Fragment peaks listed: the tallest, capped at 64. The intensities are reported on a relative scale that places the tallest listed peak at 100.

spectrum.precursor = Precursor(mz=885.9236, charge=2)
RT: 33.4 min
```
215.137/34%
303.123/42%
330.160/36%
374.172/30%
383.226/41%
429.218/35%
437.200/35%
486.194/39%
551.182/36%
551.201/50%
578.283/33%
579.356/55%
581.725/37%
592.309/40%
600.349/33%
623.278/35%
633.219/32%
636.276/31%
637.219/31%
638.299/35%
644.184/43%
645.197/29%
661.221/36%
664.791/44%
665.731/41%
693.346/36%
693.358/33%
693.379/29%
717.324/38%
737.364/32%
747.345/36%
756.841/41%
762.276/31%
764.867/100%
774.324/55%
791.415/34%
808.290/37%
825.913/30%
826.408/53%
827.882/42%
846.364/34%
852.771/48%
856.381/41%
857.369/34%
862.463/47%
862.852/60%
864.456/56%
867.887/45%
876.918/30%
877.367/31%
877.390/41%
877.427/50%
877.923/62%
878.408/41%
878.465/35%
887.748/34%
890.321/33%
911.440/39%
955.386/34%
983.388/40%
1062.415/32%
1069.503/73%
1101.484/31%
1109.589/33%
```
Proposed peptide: EISIMQQC[Carbamidomethyl]DSPHVVK [90%]
Mods: carbamidomethylation on C8
Calculated mass: 1769.8440 Da
Mass error: -6.4 ppm
Share of listed intensity explained: 17%
Observed mass: 1769.833 Da
Matched peaks:
mz,ion
215.137,a2
330.160,b3
579.356,y5
764.867,y13++
876.918,prec-H2O++
877.427,prec-NH3++
877.923,prec-NH3++ 13C
1069.503,y9

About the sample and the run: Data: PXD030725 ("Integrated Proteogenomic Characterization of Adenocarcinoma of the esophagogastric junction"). Sample source (organism): Homo sapiens. Protease used: trypsin. Instrument = autoflex.